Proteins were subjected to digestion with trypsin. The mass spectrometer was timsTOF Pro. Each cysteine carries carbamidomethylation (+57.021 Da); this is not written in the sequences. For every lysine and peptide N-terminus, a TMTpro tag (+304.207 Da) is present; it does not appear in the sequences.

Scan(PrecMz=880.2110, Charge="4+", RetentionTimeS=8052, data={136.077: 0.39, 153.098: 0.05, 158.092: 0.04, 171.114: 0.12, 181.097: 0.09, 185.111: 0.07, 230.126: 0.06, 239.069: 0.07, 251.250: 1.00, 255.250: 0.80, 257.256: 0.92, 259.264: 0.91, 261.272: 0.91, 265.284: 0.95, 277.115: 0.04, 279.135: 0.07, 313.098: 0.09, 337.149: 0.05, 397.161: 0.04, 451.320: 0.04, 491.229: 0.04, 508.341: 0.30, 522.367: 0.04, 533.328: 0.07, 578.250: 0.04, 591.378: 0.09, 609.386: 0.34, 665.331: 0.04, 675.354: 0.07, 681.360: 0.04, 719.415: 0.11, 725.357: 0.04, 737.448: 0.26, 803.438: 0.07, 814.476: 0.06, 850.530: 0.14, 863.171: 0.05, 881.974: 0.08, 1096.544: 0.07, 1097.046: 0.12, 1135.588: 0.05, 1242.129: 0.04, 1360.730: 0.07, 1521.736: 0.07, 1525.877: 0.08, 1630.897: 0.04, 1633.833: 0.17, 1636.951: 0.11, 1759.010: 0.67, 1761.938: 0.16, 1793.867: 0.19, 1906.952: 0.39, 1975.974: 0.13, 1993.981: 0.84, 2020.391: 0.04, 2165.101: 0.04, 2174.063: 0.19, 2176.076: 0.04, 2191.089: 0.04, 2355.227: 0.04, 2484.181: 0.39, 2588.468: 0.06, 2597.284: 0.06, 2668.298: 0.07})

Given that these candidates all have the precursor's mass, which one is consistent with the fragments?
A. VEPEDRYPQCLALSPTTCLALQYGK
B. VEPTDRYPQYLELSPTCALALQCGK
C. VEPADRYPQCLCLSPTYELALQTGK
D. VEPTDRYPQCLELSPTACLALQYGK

C fits best. Series b and y, matched ions: 3 for A, 3 for B, 15 for C and 4 for D.

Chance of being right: 99%
Peak labels: 451.320 [y1], 508.341 [y2], 609.386 [y3], 737.448 [y4], 850.530 [y5], 533.328 [b2], 1360.730 [b9], 1633.833 [b11], 1793.867 [b12], 1906.952 [b13], 1993.981 [b14], 1096.544 [b16^2+], 2484.181 [b18], 2597.284 [b19], 2668.298 [b20], 591.378 [y3-H2O], 1975.974 [b14-H2O], 2174.063 [b16-H2O], 136.077 [Imm-Y], 1097.046 [b16^2+ M+1]